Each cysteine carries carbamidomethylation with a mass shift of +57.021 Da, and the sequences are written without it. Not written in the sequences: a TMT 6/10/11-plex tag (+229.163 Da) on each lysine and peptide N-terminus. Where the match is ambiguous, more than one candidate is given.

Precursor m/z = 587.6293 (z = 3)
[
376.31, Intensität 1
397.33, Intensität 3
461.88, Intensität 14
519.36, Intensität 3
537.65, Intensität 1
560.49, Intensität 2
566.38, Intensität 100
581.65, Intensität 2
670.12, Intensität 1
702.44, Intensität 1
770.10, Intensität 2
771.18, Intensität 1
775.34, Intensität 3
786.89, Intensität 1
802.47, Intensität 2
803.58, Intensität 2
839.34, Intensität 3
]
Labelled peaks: y4 2+ (397.33), y5 2+ (461.88), y6 2+ (519.36), b5 (839.34), y4-H2O (775.34), p-H2O 3+ (581.65)
ID: M[Oxidation]SMEDENFRK
Certainty: low
Also possible: MSM[Oxidation]EDENFRK (low)
Protein: Zinc finger CCCH domain-containing protein 14 (ZC3H14, Q6PJT7); Precursor neutral mass: 1759.866 Da

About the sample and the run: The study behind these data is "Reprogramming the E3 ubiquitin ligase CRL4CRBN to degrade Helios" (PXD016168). Material from Homo sapiens was analysed. Sample conditions: run type: fraction series; strain: Jurkat; material: cells; health: T-cell acute lymphoblastic leukemia cell line; time: 4 hours; tmt channels: vehicle (DMSO) x3, ALV1 1 µM, ALV2 1 µM; fraction: 2. Digestion of the proteins employed trypsin. Instrument = Orbitrap Fusion Lumos; fragmentation = CID. Expect fragment mass errors of up to 0.5 m/z.